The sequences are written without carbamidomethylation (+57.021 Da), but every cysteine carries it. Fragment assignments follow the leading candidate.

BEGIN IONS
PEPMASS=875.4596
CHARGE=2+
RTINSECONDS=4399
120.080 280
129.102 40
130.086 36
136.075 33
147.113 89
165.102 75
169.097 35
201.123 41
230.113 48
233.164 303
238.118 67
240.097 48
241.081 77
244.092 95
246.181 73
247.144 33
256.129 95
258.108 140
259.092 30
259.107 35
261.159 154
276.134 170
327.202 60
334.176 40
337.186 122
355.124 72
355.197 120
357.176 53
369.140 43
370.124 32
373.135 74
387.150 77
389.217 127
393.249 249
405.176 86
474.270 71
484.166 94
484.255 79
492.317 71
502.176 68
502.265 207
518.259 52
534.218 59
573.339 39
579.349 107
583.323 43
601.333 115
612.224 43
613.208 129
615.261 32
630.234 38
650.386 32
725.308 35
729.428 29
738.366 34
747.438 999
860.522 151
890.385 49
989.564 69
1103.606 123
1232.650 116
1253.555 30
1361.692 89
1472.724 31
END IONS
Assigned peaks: 147.11 y1 +K; 246.18 y2 +V; 393.25 y3 +F; 492.32 y4 +V; 579.35 y5 +S; 650.39 y6 +A; 747.44 y7 +P; 860.52 y8 +I; 989.56 y9 +E; 1103.61 y10 +N; 1232.65 y11 +E; 1361.69 y12 +E; 261.16 b2 +IF; 389.22 b3 +Q; 518.26 b4 +E; 890.39 b7 +ENE; 129.10 y1-H2O; 130.09 y1-NH3; 729.43 y7-H2O; 1472.72 y13-NH3; 233.16 a2; 169.10 internal PA; 230.11 internal QE-CO; 238.12 internal PAS-H2O; 240.10 internal QE-H2O; 241.08 internal EE-H2O; 244.09 internal EN; 247.14 internal VF; 256.13 internal PAS; 258.11 internal QE; 259.09 internal EE; 276.13 internal FQ; 334.18 internal SVF; 355.12 internal EEN-H2O; 355.20 internal PASV; 357.18 internal NEI; 369.14 internal QEE-H2O; 373.14 internal EEN; 387.15 internal QEE; 405.18 internal FQE; 502.18 internal EENE; 502.27 internal PASVF; 534.22 internal FQEE; 601.33 internal PASVFV; 120.08 imm F
Assignment: IFQEENEIPASVFVK (prob. 0.99)
Modifications: none
Chemical formula: C81H124N18O25
Calculated mass: 1748.8985 Da
Mass error: +3.5 ppm
Intensity explained: 83%
Bonds covered: 13 of 14
Taxon: Homo sapiens
Residues the ladder does not order: I1-F2

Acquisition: The sample was sourced from Homo sapiens. Sample conditions: clinical group: histologically normal; time: adult; material: gallbladder; extract: basic reversed-phase peptide fractionation; method: basic reversed-phase fractionation, LTQ Orbitrap Elite; fraction: 16. Fragmentation technique: HCD.